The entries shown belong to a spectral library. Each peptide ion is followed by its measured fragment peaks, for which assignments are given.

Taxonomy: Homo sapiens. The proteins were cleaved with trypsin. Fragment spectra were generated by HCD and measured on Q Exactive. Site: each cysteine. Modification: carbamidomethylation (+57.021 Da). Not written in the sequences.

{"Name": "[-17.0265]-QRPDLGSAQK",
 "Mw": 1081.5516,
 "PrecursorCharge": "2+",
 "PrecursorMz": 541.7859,
 "peak_list": {"120.082": 11, "129.066": 5, "129.103": [100, "y1-H2O"], "130.087": [42, "y1-NH3"], "131.082": [5, "internal-SA-CO"], "133.043": 5, "133.061": 2, "136.076": 12, "141.103": 5, "143.082": 2, "146.064": 2, "147.113": [59, "y1"], "155.082": 5, "157.134": 9, "159.077": [7, "internal-SA"], "169.098": 7, "169.134": 8, "171.077": 3, "171.113": [5, "internal-LG"], "173.093": 2, "173.129": 2, "175.120": 23, "185.129": 9, "197.129": 2, "199.108": 5, "200.104": [7, "internal-AQ"], "200.140": 5, "201.124": 3, "213.088": [8, "internal-PD"], "213.124": 3, "215.086": 3, "217.137": 6, "226.119": 5, "230.114": 2, "232.112": 54, "239.115": 7, "239.151": 6, "240.135": 20, "240.146": [9, "a2"], "241.082": 6, "244.166": 12, "257.131": 2, "257.162": [15, "y2-H2O"], "258.146": [31, "y2-NH3"], "260.107": 17, "268.141": [31, "b2"], "268.165": 4, "272.173": 20, "275.172": [11, "y2"], "279.102": 3, "291.167": 5, "298.177": 2, "311.172": 3, "326.172": [2, "internal-PDL"], "338.183": 2, "346.209": [5, "y3"], "360.178": [5, "b7-H2O 2+"], "369.182": [5, "b7 2+"], "381.700": 3, "395.698": [6, "b8-H2O 2+"], "408.216": [12, "y8 2+"], "463.196": [3, "b4-NH3"], "480.222": [34, "b4"], "480.254": 3, "485.776": 2, "490.265": [9, "y5"], "509.226": 2, "513.253": 6, "514.302": 3, "525.266": 5, "532.782": [8, "parent-H2O 2+"], "533.234": 2, "533.272": [37, "parent-NH3 2+"], "579.258": 7, "593.307": [8, "b5"], "603.348": [20, "y6"], "629.300": 3, "650.327": [16, "b6"], "665.327": 8, "676.317": 3, "689.347": 5, "696.346": 5, "709.365": [5, "a7"], "710.300": 17, "719.350": [23, "b7-H2O"], "726.343": 3, "737.360": [36, "b7"], "768.389": 5, "780.402": [27, "a8"], "790.389": [3, "b8-H2O"], "808.397": [57, "b8"], "815.428": [17, "y8"], "823.382": 27, "825.424": 6, "854.475": 2, "897.432": 4, "908.460": [18, "a9"], "936.456": [51, "b9"], "953.481": 2, "954.470": 7}}
Estimated probability: 99%

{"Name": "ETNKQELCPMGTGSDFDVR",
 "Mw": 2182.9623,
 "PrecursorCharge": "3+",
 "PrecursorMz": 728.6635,
 "peak_list": {"120.081": [27, "imm. F"], "129.103": 35, "130.066": 6, "130.087": 9, "133.044": [41, "imm. C(cam)"], "136.076": 26, "138.055": 8, "147.113": 20, "153.103": 15, "157.062": 7, "157.134": 13, "159.077": [6, "internal-GT"], "159.092": 7, "169.098": 6, "171.113": 6, "175.120": [29, "y1"], "183.114": 6, "185.057": 8, "185.093": 9, "185.129": 9, "185.166": 10, "186.125": 6, "201.106": [22, "internal-PM-CO"], "201.124": 8, "202.083": 90, "204.088": 6, "210.026": 6, "213.088": [6, "b2-H2O"], "213.161": 7, "215.140": [10, "internal-EL-CO"], "217.083": 6, "217.098": 6, "226.119": 8, "228.135": 5, "229.102": [13, "internal-PM"], "231.098": [9, "b2"], "243.135": [9, "internal-EL"], "246.182": 8, "262.120": 9, "274.188": [93, "y2"], "283.145": 8, "286.123": [11, "internal-PMG"], "301.152": [29, "b5 2+"], "311.140": 6, "327.168": 7, "371.194": [7, "internal-QEL"], "372.189": [6, "y3-NH3"], "447.721": 5, "456.727": 6, "502.231": [5, "b8 2+"], "536.286": [20, "y4"], "560.281": 11, "582.262": [16, "y11-H2O 2+"], "583.290": [9, "b5-H2O"], "591.268": [42, "y11 2+"], "601.295": [7, "b5"], "641.318": 7, "651.312": [10, "y5"], "671.283": [9, "y12 2+"], "671.847": 7, "680.358": 9, "680.858": 10, "695.303": 5, "712.328": [25, "b6-H2O"], "730.342": [15, "b6"], "736.371": 10, "738.342": [15, "y6"], "754.392": 16, "766.418": 9, "795.366": [53, "y7"], "807.402": 8, "808.391": 5, "818.916": 6, "825.414": [21, "b7-H2O"], "835.435": 5, "843.425": [18, "b7"], "846.438": 9, "862.430": 11, "863.907": 6, "882.441": 7, "896.411": [35, "y8"], "903.472": 10, "905.451": 6, "905.947": 23, "908.348": 9, "912.442": 6, "935.425": [18, "y9-H2O"], "941.465": 25, "953.435": [100, "y9"], "961.477": 8, "968.422": 5, "971.938": 15, "985.443": [14, "b8-H2O"], "990.997": 6, "1003.453": [23, "b8"], "1084.476": [22, "y10"], "1132.582": 10, "1163.517": [15, "y11-H2O"], "1181.530": [72, "y11"], "1360.704": 6}}
Estimated probability: 99%

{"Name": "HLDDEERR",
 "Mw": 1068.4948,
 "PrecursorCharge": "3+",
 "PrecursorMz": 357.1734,
 "peak_list": {"120.081": 3, "129.103": 51, "130.087": 19, "131.082": 2, "136.076": 2, "138.066": 7, "141.103": 3, "147.113": 25, "157.109": [5, "y1-H2O"], "158.093": [3, "y1-NH3"], "166.061": 2, "166.114": [25, "y2 2+"], "169.097": 2, "173.129": 12, "175.120": [35, "y1"], "178.134": 7, "181.098": 3, "183.150": 3, "193.098": 2, "198.034": 2, "213.186": 36, "221.149": 3, "221.630": [2, "y3-H2O 2+"], "222.123": [2, "y3-NH3 2+"], "223.156": [29, "a2"], "229.118": [2, "internal-LD"], "230.636": [51, "y3 2+"], "233.642": 2, "240.134": 3, "244.166": 3, "250.189": 3, "251.151": [25, "b2"], "254.162": 2, "258.146": 4, "272.172": 9, "276.608": 2, "283.138": 2, "285.010": 6, "285.152": 3, "286.152": [10, "y4-H2O 2+"], "286.643": [3, "y4-NH3 2+"], "287.007": 19, "295.157": [46, "y4 2+"], "303.177": 6, "303.423": 2, "304.162": 2, "310.922": 6, "312.861": 10, "314.194": [6, "y2-NH3"], "314.855": 5, "315.848": 7, "321.858": 2, "323.687": 6, "324.691": 13, "325.198": 6, "328.855": 9, "328.932": 8, "330.851": 3, "331.220": [3, "y2"], "333.841": 3, "333.859": 56, "334.858": 6, "348.168": [4, "b3-H2O"], "348.214": 3, "349.211": 2, "351.170": [2, "parent-H2O 3+"], "352.671": [37, "y5 2+"], "359.028": 7, "365.219": 2, "366.177": [6, "b3"], "369.225": 2, "375.079": 5, "378.471": 5, "391.041": 2, "401.669": [3, "y6-NH3 2+"], "410.184": [37, "y6 2+"], "410.288": 7, "427.210": 2, "438.283": 16, "443.236": [2, "y3-NH3"], "457.204": 3, "466.278": 6, "466.727": [100, "y7 2+"], "467.197": 2, "467.281": 7, "481.206": [13, "b4"], "492.207": 2, "498.278": 9, "539.331": 12, "556.413": 2, "567.327": 25, "585.336": 5, "610.247": [6, "b5"], "618.347": 3, "687.308": [2, "y5-NH3"], "716.391": 2, "759.330": 2, "776.338": 6, "802.330": [6, "y6-NH3"], "1040.479": 2}}
Estimated probability: 99%

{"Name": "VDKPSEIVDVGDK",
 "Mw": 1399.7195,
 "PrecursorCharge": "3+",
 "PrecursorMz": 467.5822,
 "peak_list": {"120.081": 17, "129.066": 4, "129.103": [65, "y1-H2O"], "130.087": [15, "y1-NH3"], "136.076": 18, "141.103": 7, "143.118": 5, "147.113": [30, "y1"], "157.134": 6, "159.077": 5, "159.092": 5, "169.098": 10, "172.116": 9, "173.093": 5, "173.129": 5, "175.120": 15, "184.109": 5, "185.093": [7, "internal-PS"], "185.166": 9, "187.108": [28, "a2"], "191.085": 8, "197.129": 7, "199.181": 15, "201.088": 5, "201.124": 5, "203.122": 4, "209.093": 9, "210.026": 4, "215.103": [23, "b2"], "215.140": [7, "internal-EI-CO"], "217.138": 22, "219.134": 5, "226.119": 26, "227.177": 4, "240.135": 5, "243.135": [4, "internal-EI"], "244.130": [15, "y2-H2O"], "244.166": 6, "254.151": 4, "262.140": [17, "y2"], "272.107": 10, "272.125": [6, "internal-DVG"], "283.140": 4, "296.125": [8, "internal-PSE-H2O"], "314.135": [19, "internal-PSE"], "314.669": 5, "319.162": [54, "y3"], "325.188": [4, "b3-H2O"], "328.667": [6, "b6 2+"], "371.211": 7, "385.209": [4, "b7 2+"], "387.152": [6, "internal-DVGD"], "397.210": 4, "400.725": 4, "418.231": [81, "y4"], "427.220": [15, "internal-PSEI"], "432.725": 14, "442.231": [9, "internal-KPSE"], "454.231": 6, "474.303": 5, "526.290": [4, "internal-PSEIV"], "529.264": 5, "529.773": [18, "y10 2+"], "533.258": [100, "y5"], "539.245": 5, "549.319": 5, "555.315": 7, "557.257": 9, "567.243": 5, "569.306": 5, "575.354": 13, "585.253": 10, "593.822": [5, "y11 2+"], "632.326": [73, "y6"], "636.312": 4, "638.316": [10, "b6-H2O"], "641.317": [8, "internal-PSEIVD"], "646.390": 14, "651.334": [7, "y12 2+"], "656.327": [60, "b6"], "661.406": 6, "670.339": 5, "689.333": 6, "698.339": 7, "703.387": 8, "707.349": 4, "709.354": 15, "717.427": 20, "741.434": 5, "745.411": [16, "y7"], "751.403": [5, "b7-H2O"], "767.389": 8, "769.411": [34, "b7"], "804.459": 22, "822.440": 4, "856.462": 8, "874.454": [4, "y8"], "961.485": [9, "y9"], "1040.530": [5, "y10-H2O"], "1058.539": [30, "y10"]}}
Estimated probability: 99%

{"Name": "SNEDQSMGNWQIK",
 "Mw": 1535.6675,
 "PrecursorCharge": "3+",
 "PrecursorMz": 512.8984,
 "peak_list": {"120.081": 60, "127.087": 9, "129.103": [49, "y1-H2O"], "130.066": 11, "130.087": [27, "y1-NH3"], "136.076": 20, "138.055": 10, "143.082": 9, "143.119": 10, "147.113": [42, "y1"], "151.051": 5, "155.082": 5, "157.061": 10, "157.134": 8, "159.092": [28, "imm. W"], "165.103": 36, "173.129": 8, "174.088": [5, "a2"], "175.120": 19, "185.056": [14, "b2-NH3"], "186.088": 6, "187.145": 5, "189.070": 5, "191.086": 8, "191.119": 5, "197.129": 6, "198.088": 7, "199.072": 5, "201.124": 8, "202.083": [30, "b2"], "210.026": 5, "216.099": 9, "220.109": 9, "226.119": 5, "227.067": 8, "244.094": 17, "244.129": 7, "245.078": 5, "248.104": 5, "248.161": 6, "260.198": [19, "y2"], "275.209": 15, "280.113": 6, "291.081": 8, "298.120": 5, "308.107": 24, "313.115": [6, "b3-H2O"], "314.099": [10, "b3-NH3"], "315.146": 19, "317.129": 10, "322.121": 5, "331.126": [19, "b3"], "341.127": 9, "354.139": 5, "355.125": 9, "358.152": [13, "internal-GNW"], "360.201": 6, "370.245": [9, "y3-H2O"], "371.229": [10, "y3-NH3"], "375.179": 7, "388.256": [10, "y3"], "403.206": 23, "411.116": 6, "417.550": 16, "429.126": [7, "b4-NH3"], "429.190": [5, "internal-NWQ"], "440.217": 15, "446.153": [14, "b4"], "463.180": 7, "469.185": 8, "473.285": 5, "486.213": [8, "internal-GNWQ"], "503.257": 6, "516.291": 10, "519.206": 8, "539.777": 5, "573.313": 61, "574.213": [11, "b5"], "574.339": [24, "y4"], "582.267": 6, "606.311": 20, "608.197": 6, "609.181": 5, "626.206": 10, "640.406": 6, "643.234": [13, "b6-H2O"], "644.215": [8, "b6-NH3"], "661.245": [20, "b6"], "688.380": [16, "y5"], "704.353": 19, "717.356": 10, "719.396": 54, "728.377": [12, "y6-NH3"], "745.402": [100, "y6"], "869.516": 7, "876.442": [15, "y7"], "879.429": 16, "886.526": 5, "889.435": 9, "963.476": [5, "y8"]}}
Estimated probability: 99%

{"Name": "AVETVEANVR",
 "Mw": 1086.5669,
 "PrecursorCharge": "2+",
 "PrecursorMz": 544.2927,
 "peak_list": {"120.081": 2, "126.056": 3, "129.103": 12, "130.087": 2, "136.076": 24, "140.071": 2, "143.118": [63, "a2"], "145.098": 2, "147.113": 5, "154.050": 3, "158.093": [3, "y1-NH3"], "171.077": 4, "171.113": [40, "b2"], "173.093": 2, "173.129": 3, "175.119": [18, "y1"], "185.093": 4, "185.165": 78, "189.088": 20, "195.077": 3, "201.124": 5, "202.006": 2, "203.104": 2, "213.088": 8, "213.160": 38, "215.140": 9, "216.099": 2, "217.082": 18, "220.117": 2, "228.135": 4, "229.119": 7, "231.098": 6, "241.082": 5, "243.135": 11, "246.157": 18, "257.161": [4, "y2-NH3"], "258.146": 3, "259.093": 5, "261.157": 2, "265.119": 2, "266.151": 5, "267.117": 4, "269.112": 3, "270.182": 3, "274.188": [3, "y2"], "275.173": 4, "284.162": 2, "293.115": 2, "294.146": 4, "300.156": [6, "b3"], "312.156": [7, "internal-VET-H2O"], "330.168": [2, "internal-VET"], "342.203": 6, "344.195": [2, "y6 2+"], "356.183": 2, "367.126": 3, "371.207": [2, "y3-NH3"], "372.177": 2, "374.241": 5, "375.199": 11, "380.146": 3, "381.149": 3, "383.194": [8, "b4-H2O"], "385.136": 3, "388.231": [8, "y3"], "401.204": [4, "b4"], "420.698": 2, "438.199": 3, "441.200": 2, "445.253": 10, "459.269": [26, "y4"], "466.196": 2, "474.268": 9, "482.262": [3, "b5-H2O"], "561.301": 9, "570.302": [3, "y5-H2O"], "574.296": 14, "588.311": [45, "y5"], "618.322": 45, "634.205": 2, "686.388": 3, "687.380": [27, "y6"], "705.335": 4, "706.339": 8, "707.338": 15, "729.354": 6, "747.365": 50, "773.395": 2, "788.428": [37, "y7"], "814.435": 2, "840.390": 2, "858.397": 13, "859.389": 2, "868.405": 2, "869.403": 7, "870.403": 25, "876.408": 100, "899.459": [12, "y8-H2O"], "917.471": [45, "y8"], "989.492": 16}}
Estimated probability: 99%